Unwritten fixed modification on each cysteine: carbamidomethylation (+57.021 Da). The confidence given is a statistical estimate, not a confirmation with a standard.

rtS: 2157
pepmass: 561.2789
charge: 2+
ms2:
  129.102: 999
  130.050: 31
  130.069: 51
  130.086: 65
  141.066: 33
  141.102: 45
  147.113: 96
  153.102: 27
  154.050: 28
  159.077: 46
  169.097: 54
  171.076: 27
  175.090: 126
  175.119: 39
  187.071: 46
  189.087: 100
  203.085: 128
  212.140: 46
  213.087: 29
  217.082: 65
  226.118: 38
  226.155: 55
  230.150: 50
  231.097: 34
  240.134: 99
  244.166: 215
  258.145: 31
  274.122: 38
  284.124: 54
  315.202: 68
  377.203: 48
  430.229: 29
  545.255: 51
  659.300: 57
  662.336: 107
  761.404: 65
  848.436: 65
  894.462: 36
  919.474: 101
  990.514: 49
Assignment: MAASVGEVTEK
Confidence: 99%
Not ruled out: none in contention
Calculated monoisotopic mass: 1120.5434 Da; Explained intensity: 57%; Bond coverage: 7 of 10; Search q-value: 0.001; Neutral mass: 1120.543 Da
Peak labels: 129.102 y1-H2O; 130.086 y1-NH3; 147.113 y1; 175.090 a2; 203.085 b2; 258.145 y2-H2O; 274.122 b3; 377.203 y3; 662.336 y6; 761.404 y7; 848.436 y8; 919.474 y9; 990.514 y10

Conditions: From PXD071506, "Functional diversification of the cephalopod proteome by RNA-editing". Species in the dataset: Homo sapiens and Doryteuthis pealeii. Protease for the digest: trypsin. Which instrument and fragmentation? Orbitrap Exploris 480 and HCD.